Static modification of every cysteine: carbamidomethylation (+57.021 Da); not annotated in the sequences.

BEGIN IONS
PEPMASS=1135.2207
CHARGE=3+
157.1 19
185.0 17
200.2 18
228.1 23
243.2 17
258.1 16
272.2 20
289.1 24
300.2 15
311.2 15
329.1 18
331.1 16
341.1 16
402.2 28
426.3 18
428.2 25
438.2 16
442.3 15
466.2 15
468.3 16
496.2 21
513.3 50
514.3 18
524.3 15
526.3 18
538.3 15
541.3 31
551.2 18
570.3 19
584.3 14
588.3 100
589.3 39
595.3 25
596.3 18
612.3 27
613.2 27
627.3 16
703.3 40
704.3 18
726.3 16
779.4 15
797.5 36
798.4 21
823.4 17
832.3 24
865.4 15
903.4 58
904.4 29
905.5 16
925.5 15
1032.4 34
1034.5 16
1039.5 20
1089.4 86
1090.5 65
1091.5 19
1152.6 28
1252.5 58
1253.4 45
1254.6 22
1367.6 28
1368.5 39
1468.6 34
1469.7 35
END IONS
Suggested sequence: AIEQAVNAGANIINISGGELTDYGEAEDWLNR
Confidence in the match: 99%
Modifications: none; Calculated monoisotopic mass: 3402.6328 Da; Error: +2.2 ppm; Matched intensity: 68%; Bond coverage: 20 of 31; Protein's organism: Trichodesmium erythraeum
Assigned peaks: a2 (157.1), b2 (185.0), y2-NH3 (272.2), y2 (289.1), y3 (402.2), b4 (442.3), b5-NH3 (496.2), b5 (513.3), b5 isotope (514.3), y4-H2O (570.3), a6 (584.3), y4 (588.3), y4 isotope (589.3), b6-NH3 (595.3), b6 (612.3), y5 (703.3), y5 isotope (704.3), b7 (726.3), b8-H2O (779.4), b8 (797.5), b8 isotope (798.4), y6 (832.3), y7 (903.4), y7 isotope (904.4), b10 (925.5), y8 (1032.4), b11 (1039.5), y9 (1089.4), y9 isotope (1090.5), b12 (1152.6), y10 (1252.5), y10 isotope (1253.4), y11 (1367.6), y12 (1468.6), y12 isotope (1469.7)

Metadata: The sample is from Trichodesmium erythraeum IMS101. Experimental condition: strain: IMS101. Proteins were proteolysed with trypsin. The instrument used was Orbitrap Fusion. MS2 resolution: low (0.5 m/z tolerance).